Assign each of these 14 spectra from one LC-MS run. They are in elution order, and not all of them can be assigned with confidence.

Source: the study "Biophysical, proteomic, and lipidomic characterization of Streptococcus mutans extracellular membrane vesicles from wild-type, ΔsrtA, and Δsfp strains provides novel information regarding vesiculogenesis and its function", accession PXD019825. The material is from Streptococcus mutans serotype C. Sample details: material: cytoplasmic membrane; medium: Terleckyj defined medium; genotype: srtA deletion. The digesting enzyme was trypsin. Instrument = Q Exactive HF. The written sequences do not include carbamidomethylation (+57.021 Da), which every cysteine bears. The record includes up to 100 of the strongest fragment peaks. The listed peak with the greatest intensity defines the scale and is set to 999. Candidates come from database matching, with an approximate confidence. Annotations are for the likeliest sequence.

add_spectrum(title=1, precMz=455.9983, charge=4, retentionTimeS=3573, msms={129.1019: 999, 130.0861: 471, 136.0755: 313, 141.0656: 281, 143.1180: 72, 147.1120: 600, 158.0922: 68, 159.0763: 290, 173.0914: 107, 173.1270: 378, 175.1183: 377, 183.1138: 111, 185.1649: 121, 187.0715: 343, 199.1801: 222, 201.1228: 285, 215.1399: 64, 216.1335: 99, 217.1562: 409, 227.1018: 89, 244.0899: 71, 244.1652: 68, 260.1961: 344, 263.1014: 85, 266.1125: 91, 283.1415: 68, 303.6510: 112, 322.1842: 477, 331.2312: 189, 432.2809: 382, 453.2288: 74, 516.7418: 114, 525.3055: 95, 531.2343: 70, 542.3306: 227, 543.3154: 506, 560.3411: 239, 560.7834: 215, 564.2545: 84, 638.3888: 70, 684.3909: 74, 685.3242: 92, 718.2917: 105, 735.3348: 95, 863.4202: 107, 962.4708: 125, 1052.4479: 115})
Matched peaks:
ion	m/z
y1	147.1120
y2	260.1961
y3	331.2312
y4	432.2809
y5	560.3411
b2	187.0715
b5	531.2343
y1-H2O	129.1019
y1-NH3	130.0861
y5-H2O	542.3306
y5-NH3	543.3154
b9-NH3++	516.7418
a2	159.0763
Best candidate: ADSKEKFDQVLQTALK (confidence 0.90)
Molecular formula: C80H133N21O27 | Theoretical neutral mass: 1819.9680 Da | Share of listed intensity explained: 48% | Protein: Acetolactate synthase AlsS (alsS, A0AAX1K318) | Organism: Streptococcus mutans | Stretches of unproven order: A1-D2, S3-E5, K6-L11

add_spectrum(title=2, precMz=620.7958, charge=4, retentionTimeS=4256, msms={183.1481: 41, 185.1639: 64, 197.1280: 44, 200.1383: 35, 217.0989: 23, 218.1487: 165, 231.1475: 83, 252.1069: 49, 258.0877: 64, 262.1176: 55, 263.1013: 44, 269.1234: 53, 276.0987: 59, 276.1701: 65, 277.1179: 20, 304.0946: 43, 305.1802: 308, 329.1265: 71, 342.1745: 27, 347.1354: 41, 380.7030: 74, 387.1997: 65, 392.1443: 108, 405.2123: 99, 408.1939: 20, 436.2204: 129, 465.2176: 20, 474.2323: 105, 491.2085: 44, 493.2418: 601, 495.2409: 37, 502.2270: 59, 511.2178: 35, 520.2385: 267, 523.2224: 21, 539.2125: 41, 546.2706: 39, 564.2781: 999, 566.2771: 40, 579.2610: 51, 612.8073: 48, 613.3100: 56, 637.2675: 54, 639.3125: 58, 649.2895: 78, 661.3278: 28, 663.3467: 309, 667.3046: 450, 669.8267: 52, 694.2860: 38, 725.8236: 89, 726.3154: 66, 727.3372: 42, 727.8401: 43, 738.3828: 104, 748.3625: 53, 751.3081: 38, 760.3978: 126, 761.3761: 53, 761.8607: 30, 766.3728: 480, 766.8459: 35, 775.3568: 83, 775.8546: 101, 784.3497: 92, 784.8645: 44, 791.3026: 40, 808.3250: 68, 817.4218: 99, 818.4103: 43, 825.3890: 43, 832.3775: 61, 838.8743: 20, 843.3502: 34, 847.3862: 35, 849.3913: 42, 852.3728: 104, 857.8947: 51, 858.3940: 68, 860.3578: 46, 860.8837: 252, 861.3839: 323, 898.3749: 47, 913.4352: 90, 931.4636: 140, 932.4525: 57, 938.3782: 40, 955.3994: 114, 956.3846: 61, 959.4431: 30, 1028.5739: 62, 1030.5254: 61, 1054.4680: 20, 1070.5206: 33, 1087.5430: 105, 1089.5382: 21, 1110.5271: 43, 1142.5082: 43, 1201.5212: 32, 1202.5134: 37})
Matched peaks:
ion	m/z
y2	218.1487
y3	305.1802
y4	436.2204
y5	493.2418
y6	564.2781
y7	663.3467
y8	760.3978
y8++	380.7030
y9	817.4218
y10	931.4636
y11	1030.5254
y12	1087.5430
y13++	612.8073
y14++	669.8267
y15++	727.3372
y17++	857.8947
b2	276.1701
b3	405.2123
b4	520.2385
b5	667.3046
b6	766.3728
b7	913.4352
b9	1142.5082
b12++	725.8236
b13++	775.3568
b14++	832.3775
b15++	860.8837
y2-H2O	200.1383
y6-H2O	546.2706
y12-NH3	1070.5206
y16-NH3++	775.8546
y17-NH3++	849.3913
b3-H2O	387.1997
b4-H2O	502.2270
b4-NH3++	252.1069
b5-H2O	649.2895
b6-H2O	748.3625
b13-NH3++	766.8459
b15-NH3++	852.3728
a5	639.3125
a6	738.3828
int PV	197.1280
int GMS-H2O	258.0877
int FN	262.1176
int DF	263.1013
int NGP	269.1234
int GMS	276.0987
int FE	277.1179
int AGMS	347.1354
int FED	392.1443
int NHGV	408.1939
int EDFV	491.2085
int FEDF	539.2125
y13++ isotope	613.3100
y15++ isotope	727.8401
y17++ isotope	858.3940
b15++ isotope	861.3839
Best candidate: KFEDFVFNDNHGVNGPVAGMSAK (confidence 0.99)
Molecular formula: C110H162N30O34S | Theoretical neutral mass: 2479.1590 Da | Share of listed intensity explained: 78% | Protein: Aldehyde-alcohol dehydrogenase (adhE, A0AAX1K2M4) | Organism: Streptococcus mutans | Stretches of unproven order: K1-F2, A22-K23

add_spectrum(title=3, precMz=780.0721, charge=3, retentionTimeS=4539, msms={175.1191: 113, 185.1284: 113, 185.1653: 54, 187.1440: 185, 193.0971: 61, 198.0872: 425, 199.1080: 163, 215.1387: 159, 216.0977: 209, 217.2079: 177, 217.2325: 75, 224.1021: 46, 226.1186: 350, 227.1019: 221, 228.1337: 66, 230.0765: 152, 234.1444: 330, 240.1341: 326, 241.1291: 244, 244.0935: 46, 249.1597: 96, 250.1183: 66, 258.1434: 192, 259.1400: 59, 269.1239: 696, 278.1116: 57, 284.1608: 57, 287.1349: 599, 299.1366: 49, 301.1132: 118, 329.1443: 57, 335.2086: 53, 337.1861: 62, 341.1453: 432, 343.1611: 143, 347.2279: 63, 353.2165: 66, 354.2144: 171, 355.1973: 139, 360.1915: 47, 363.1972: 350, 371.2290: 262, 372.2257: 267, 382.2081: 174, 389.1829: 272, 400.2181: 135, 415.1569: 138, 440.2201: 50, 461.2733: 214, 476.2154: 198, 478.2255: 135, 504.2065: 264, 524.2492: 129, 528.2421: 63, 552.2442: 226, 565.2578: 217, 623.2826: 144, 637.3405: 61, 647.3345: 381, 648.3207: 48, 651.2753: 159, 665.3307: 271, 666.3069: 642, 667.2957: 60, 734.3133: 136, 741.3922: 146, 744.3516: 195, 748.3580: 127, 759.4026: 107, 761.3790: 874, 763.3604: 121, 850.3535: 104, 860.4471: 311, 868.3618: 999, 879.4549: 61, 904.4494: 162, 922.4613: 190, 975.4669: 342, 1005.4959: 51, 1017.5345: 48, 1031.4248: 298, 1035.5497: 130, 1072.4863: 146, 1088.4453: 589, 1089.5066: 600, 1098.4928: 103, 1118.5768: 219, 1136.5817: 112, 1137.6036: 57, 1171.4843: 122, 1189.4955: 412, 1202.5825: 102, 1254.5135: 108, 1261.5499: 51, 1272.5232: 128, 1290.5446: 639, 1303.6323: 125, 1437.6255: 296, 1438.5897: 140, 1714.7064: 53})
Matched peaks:
ion	m/z
y2	234.1444
y3	347.2279
y4	461.2733
y6	647.3345
y7	761.3790
y8	860.4471
y9	975.4669
y10	1089.5066
y11	1202.5825
y12	1303.6323
b2	258.1434
b3	371.2290
b6	759.4026
b7	922.4613
b8	1035.5497
b9	1136.5817
y7-NH3	744.3516
y10-NH3	1072.4863
b2-H2O	240.1341
b3-H2O	353.2165
b6-H2O	741.3922
b7-H2O	904.4494
b8-H2O	1017.5345
b9-H2O	1118.5768
int NGE	301.1132
int NDV	329.1443
int LND	343.1611
int PQY	389.1829
int NGEN	415.1569
int YYL	440.2201
int PQYY	552.2442
int PQYYL	665.3307
Best candidate: EKLPQYYLTLNDVNGENISK (confidence 0.99)
Molecular formula: C104H164N26O35 | Theoretical neutral mass: 2337.1852 Da | Share of listed intensity explained: 35% | Protein: Dextranase (dexA, Q54443) | Organism: Streptococcus mutans | Stretches of unproven order: E1-K2, P4-Y6, G15-E16, S19-K20
Probably mixed in: GGTAIPENYFTTGYSDTSDTSR (3+), giving y1 175.1191, b3 216.0977, b4 287.1349, y3 363.1972, b5 400.2181, y4 478.2255, y5 565.2578, y6 666.3069, y8 868.3618, y9 1031.4248, y10 1088.4453, y11 1189.4955, y12 1290.5446, y15 1714.7064

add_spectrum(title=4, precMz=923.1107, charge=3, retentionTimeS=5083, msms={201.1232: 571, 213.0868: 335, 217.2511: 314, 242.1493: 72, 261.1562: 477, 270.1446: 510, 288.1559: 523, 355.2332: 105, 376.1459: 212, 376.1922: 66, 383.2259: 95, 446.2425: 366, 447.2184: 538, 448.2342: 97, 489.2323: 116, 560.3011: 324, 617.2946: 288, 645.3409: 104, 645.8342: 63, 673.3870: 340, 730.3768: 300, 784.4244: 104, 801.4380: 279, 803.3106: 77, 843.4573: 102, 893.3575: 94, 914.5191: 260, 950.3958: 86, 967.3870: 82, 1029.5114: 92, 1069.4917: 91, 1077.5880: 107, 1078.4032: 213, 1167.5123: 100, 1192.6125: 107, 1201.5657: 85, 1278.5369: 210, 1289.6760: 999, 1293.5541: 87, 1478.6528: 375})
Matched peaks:
ion	m/z
y2	261.1562
y4	447.2184
y5	560.3011
y6	673.3870
y7	801.4380
y8	914.5191
y9	1077.5880
y10	1192.6125
y11	1289.6760
y11++	645.3409
b2	201.1232
b3	288.1559
b15	1478.6528
y7-NH3	784.4244
b3-H2O	270.1446
b4-H2O	383.2259
int PD	213.0868
int LQ	242.1493
int LQL	355.2332
int PDYL	489.2323
int PDYLQ	617.2946
int PDYLQL	730.3768
Best candidate: SISISSTKDSDGDGQPDYLQLIADNK (confidence 0.90)
Molecular formula: C116H187N31O47 | Theoretical neutral mass: 2766.3196 Da | Share of listed intensity explained: 74% | Protein: 5'-nucleotidase C-terminal domain-containing protein (IGS65_002255, A0AAX1K3E7) | Organism: Streptococcus mutans | Stretches of unproven order: S1-I2, I4-Q15, A23-D24, N25-K26

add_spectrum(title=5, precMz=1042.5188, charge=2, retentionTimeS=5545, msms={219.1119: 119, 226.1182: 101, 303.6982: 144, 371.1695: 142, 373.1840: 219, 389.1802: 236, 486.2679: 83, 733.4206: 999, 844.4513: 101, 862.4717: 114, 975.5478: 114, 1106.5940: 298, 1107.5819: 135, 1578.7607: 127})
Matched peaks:
ion	m/z
y6	733.4206
y7	862.4717
y8	975.5478
y9	1106.5940
y14	1578.7607
b2	219.1119
y7-H2O	844.4513
b4-H2O	389.1802
int PQ	226.1182
int PQF	373.1840
int PQFI	486.2679
Best candidate: AFTSVSNDGVMLEPQFITK (confidence 0.90)
Molecular formula: C93H146N22O30S | Theoretical neutral mass: 2083.0296 Da | Share of listed intensity explained: 86% | Protein: Penicillin-binding protein PBP2X (pbp2x, A0AAX1K0V7) | Organism: Streptococcus mutans | Stretches of unproven order: A1-F2, T3-V5, S6-V10, P14-K19

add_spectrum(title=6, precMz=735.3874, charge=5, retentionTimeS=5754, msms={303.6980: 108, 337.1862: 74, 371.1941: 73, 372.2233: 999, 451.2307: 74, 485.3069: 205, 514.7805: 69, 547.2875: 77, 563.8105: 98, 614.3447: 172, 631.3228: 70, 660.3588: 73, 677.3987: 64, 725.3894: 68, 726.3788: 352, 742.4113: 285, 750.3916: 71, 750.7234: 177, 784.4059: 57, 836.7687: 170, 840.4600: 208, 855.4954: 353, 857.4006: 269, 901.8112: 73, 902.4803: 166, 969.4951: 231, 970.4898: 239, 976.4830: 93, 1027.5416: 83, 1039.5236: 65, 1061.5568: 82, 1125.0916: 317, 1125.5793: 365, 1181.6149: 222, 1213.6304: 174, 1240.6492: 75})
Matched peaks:
ion	m/z
y9	1039.5236
y24+++	901.8112
b5	631.3228
b7	857.4006
b8	970.4898
b22-NH3++	1240.6492
Best candidate: KIMEEPELPVSATCVRVPILFSHSEAVYIETK (confidence 0.60) or another sequence or form (confidence 0.40)
Probably mixed in: IKKDPSTAADVFSLPHDQLGQLVDSGVIQEIPQK (5+), giving y3 372.2233, b4 485.3069, y6 742.4113, y7 855.4954, b10 1027.5416

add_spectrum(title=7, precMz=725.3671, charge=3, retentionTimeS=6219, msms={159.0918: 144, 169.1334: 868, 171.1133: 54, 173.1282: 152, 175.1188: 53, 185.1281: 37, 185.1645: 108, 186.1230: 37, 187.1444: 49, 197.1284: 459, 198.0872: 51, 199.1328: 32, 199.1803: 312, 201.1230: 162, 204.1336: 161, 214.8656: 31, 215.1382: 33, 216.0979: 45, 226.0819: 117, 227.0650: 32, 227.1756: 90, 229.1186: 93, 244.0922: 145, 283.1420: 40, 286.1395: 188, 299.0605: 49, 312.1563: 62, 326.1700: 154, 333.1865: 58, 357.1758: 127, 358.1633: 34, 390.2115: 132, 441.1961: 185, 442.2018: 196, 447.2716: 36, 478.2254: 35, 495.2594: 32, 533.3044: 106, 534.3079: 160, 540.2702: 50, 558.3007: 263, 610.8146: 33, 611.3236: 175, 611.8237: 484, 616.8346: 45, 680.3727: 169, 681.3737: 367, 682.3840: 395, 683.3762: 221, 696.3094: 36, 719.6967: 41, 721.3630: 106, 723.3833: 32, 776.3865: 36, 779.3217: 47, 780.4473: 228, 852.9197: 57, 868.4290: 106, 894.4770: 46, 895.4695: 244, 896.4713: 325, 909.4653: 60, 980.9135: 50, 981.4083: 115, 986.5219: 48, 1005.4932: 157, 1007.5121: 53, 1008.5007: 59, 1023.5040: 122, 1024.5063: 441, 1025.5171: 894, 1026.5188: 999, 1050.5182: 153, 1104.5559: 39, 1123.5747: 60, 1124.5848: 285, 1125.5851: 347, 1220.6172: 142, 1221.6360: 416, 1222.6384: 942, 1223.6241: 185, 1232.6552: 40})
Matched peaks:
ion	m/z
y2	204.1336
y3	390.2115
y5	558.3007
y6	721.3630
y7	868.4290
y8	1005.4932
y9	1104.5559
y10	1232.6552
y10++	616.8346
y14++	852.9197
y15++	909.4653
y17++	1023.5040
b2	244.0922
b3	357.1758
y2-H2O	186.1230
b2-H2O	226.0819
b2-NH3	227.0650
b6-H2O	696.3094
a2	216.0979
parent-NH3+++	719.6967
immonium W	159.0918
Best candidate: QDILDEIDKVHFYPAWGK (confidence 0.90)
Molecular formula: C102H148N24O29 | Theoretical neutral mass: 2173.0844 Da | Share of listed intensity explained: 14% | Protein: Isoleucine--tRNA ligase (ileS, Q8DVD3) | Organism: Streptococcus mutans | Stretches of unproven order: D5-D8, P14-A15, G17-K18

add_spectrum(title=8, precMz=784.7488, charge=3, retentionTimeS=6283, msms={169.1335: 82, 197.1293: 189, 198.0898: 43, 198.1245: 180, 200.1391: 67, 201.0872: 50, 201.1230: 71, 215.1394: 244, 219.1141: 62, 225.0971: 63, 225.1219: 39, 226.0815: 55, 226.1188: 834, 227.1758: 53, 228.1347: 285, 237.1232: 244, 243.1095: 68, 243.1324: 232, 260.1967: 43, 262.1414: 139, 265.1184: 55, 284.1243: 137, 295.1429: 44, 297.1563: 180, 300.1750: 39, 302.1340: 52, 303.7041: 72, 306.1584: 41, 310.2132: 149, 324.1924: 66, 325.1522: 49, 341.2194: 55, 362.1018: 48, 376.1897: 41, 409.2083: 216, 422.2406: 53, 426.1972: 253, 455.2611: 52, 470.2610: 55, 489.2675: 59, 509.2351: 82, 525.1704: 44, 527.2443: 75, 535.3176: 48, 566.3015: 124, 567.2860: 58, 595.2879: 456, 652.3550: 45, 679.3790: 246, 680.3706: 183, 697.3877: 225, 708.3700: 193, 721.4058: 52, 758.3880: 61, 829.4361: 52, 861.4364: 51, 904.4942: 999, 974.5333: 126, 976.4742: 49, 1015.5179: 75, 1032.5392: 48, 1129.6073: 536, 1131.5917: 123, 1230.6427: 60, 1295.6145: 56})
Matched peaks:
ion	m/z
y2	262.1414
y3	409.2083
y4	595.2879
y5	708.3700
y7	904.4942
y8	1032.5392
y9	1129.6073
y10	1230.6427
b2	243.1324
b4	470.2610
b6	697.3877
y8-NH3	1015.5179
b2-H2O	225.1219
b3-H2O	324.1924
b5-H2O	566.3015
b5-NH3	567.2860
b6-H2O	679.3790
b6-NH3	680.3706
a2	215.1394
int PV-CO	169.1335
int PV	197.1293
int PQ-CO	198.1245
int VQ-CO	200.1391
int AE	201.0872
int PQ	226.1188
int VQ	228.1347
int QN	243.1095
int AET-H2O	284.1243
int PQA	297.1563
int AET	302.1340
int PVI	310.2132
int LVQ	341.2194
int PQPV	422.2406
int PQAE	426.1972
int LVQN	455.2611
int PQAET	527.2443
int PQPVIW	721.4058
int PVIWFD	758.3880
Best candidate: ELVQNLPQAETPQPVIWFDK (confidence 0.99)
Molecular formula: C109H166N26O32 | Theoretical neutral mass: 2351.2161 Da | Share of listed intensity explained: 80% | Protein: Oxalate decarboxylase family bicupin (IGS65_008370, A0AAX1K1N7) | Organism: Streptococcus mutans | Stretches of unproven order: E1-L2, V3-Q4, N5-L6, P7-E10, P14-V15, D19-K20

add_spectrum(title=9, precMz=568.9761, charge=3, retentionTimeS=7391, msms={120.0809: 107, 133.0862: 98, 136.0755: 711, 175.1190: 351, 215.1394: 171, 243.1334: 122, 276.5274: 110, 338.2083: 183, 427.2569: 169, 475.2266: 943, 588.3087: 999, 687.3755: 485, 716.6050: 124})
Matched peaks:
ion	m/z
y1	175.1190
y4	475.2266
y5	588.3087
y6	687.3755
b2	243.1334
b4	427.2569
b3-H2O	338.2083
a2	215.1394
immonium Y	136.0755
Best candidate: ELLAILDSYVIGQDR (confidence 0.90)
Molecular formula: C76H125N19O25 | Theoretical neutral mass: 1703.9094 Da | Share of listed intensity explained: 90% | Protein: ATP-dependent Clp protease ATP-binding subunit ClpX (clpX, Q8DUI0) | Organism: Streptococcus mutans | Stretches of unproven order: E1-L2, L3-A4, I5-Y9, G12-D14

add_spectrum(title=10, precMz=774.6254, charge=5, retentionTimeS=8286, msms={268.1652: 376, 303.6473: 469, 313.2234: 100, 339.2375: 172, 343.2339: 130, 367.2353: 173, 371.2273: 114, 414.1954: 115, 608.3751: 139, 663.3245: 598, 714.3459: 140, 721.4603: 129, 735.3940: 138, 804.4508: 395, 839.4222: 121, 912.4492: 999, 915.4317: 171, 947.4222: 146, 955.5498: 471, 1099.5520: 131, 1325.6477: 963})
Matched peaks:
ion	m/z
y6	714.3459
y8	912.4492
y12	1325.6477
y12++	663.3245
b4	371.2273
b15++	735.3940
a4	343.2339
int PLG	268.1652
int PLGV	367.2353
int PTTN	414.1954
Best candidate: TVGIIGEDKVAGSIEIAAPLGVLAGIVPTTNPTSTTMFK (confidence 0.60) or another sequence or form (confidence 0.40)

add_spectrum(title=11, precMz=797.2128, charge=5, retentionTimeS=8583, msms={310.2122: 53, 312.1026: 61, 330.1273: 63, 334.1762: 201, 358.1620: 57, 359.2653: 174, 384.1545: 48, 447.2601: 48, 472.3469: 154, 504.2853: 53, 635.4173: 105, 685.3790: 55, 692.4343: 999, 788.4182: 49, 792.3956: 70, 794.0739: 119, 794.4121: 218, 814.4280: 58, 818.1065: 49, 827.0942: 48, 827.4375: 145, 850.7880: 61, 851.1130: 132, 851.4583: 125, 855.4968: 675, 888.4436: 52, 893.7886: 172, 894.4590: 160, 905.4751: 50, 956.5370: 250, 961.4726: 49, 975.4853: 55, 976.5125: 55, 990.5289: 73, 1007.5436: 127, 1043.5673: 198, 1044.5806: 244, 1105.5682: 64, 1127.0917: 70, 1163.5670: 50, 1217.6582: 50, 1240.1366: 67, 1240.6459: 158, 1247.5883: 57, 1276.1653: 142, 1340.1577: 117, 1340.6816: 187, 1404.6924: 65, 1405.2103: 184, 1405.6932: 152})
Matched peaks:
ion	m/z
y3	359.2653
y4	472.3469
y5	635.4173
y6	692.4343
y7	855.4968
y8	956.5370
y9	1043.5673
b6	685.3790
b8	961.4726
b10	1217.6582
b20+++	794.0739
b21++	1240.1366
b21+++	827.0942
b22+++	850.7880
b23+++	893.7886
b24++	1404.6924
b3-H2O	310.2122
b7-H2O	814.4280
int AEE	330.1273
int YGY	384.1545
b20+++ isotope	794.4121
b21++ isotope	1240.6459
Best candidate: LTLDELFEKKDEIALEVQHQVAEEMSTYGYIIVK (confidence 0.90)
Molecular formula: C180H285N41O58S | Theoretical neutral mass: 3981.0333 Da | Share of listed intensity explained: 58% | Protein: SPFH domain-containing protein (IGS65_006640, A0AAX1K0Y4) | Organism: Streptococcus mutans | Stretches of unproven order: L1-L6, F7-E8, D11-Q20, I32-K34

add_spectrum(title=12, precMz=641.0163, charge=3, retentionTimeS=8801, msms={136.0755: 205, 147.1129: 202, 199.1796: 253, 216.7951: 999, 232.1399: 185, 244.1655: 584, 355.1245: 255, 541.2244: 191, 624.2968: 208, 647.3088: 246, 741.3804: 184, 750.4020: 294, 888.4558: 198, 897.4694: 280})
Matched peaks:
ion	m/z
y1	147.1129
y2	244.1655
y6	750.4020
y7	897.4694
b8	741.3804
b4-H2O	355.1245
b7-H2O	624.2968
immonium Y	136.0755
Best candidate: EGADVLGVVAIFTYELPK (confidence 0.90)
Molecular formula: C90H141N19O27 | Theoretical neutral mass: 1920.0244 Da | Share of listed intensity explained: 52% | Protein: Orotate phosphoribosyltransferase (pyrE, Q8DTV2) | Organism: Streptococcus mutans | Stretches of unproven order: E1-V8, V9-I11, T13-L16

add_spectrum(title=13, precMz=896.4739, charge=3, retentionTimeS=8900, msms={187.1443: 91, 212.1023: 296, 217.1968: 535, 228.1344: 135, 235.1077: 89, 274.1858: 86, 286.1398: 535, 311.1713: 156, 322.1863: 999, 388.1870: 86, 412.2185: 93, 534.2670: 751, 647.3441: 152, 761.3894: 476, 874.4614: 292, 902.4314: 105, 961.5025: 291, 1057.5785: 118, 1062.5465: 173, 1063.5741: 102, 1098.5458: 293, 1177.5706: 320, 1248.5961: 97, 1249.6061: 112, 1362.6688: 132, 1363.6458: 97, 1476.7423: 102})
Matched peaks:
ion	m/z
y2	322.1863
y4	534.2670
y5	647.3441
y6	761.3894
y7	874.4614
y8	961.5025
y9	1062.5465
y10	1177.5706
y11	1248.5961
y12	1362.6688
b3	286.1398
int PN	212.1023
int LN	228.1344
int PNV	311.1713
int PNVT	412.2185
y11 isotope	1249.6061
Best candidate: GLDFPNVTLVGVLNADTSLNLPDFR (confidence 0.90)
Molecular formula: C121H191N31O38 | Theoretical neutral mass: 2686.3966 Da | Share of listed intensity explained: 75% | Protein: Replication restart protein PriA (priA, A0AAX1JZV9) | Organism: Streptococcus mutans | Stretches of unproven order: G1-D3, F4-L13, P22-D23, F24-R25

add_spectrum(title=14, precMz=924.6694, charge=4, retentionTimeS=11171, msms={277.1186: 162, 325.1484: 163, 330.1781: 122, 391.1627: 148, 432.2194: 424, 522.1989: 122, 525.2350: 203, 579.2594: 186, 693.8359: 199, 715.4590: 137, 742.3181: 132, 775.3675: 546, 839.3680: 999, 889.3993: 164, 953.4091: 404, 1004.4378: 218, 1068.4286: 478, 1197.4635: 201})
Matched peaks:
ion	m/z
y3	432.2194
y4	579.2594
y5	742.3181
y6	839.3680
y7	953.4091
y8	1068.4286
y9	1197.4635
b13++	693.8359
y6-CH4SO	775.3675
y8-CH4SO	1004.4378
b3-H2O	325.1484
b5-H2O	525.2350
int FE	277.1186
int FENM	522.1989
Best candidate: EVNAESALKEVTDMFVTLFENMEDNPYM(+15.99)QER (confidence 0.90)
Molecular formula: C158H243N39O57S3 | Theoretical neutral mass: 3694.6477 Da | Share of listed intensity explained: 89% | Protein: Phosphoenolpyruvate-protein phosphotransferase (ptsI, P45595) | Organism: Streptococcus mutans | Stretches of unproven order: E1-D13, M14-M22, Q29-R31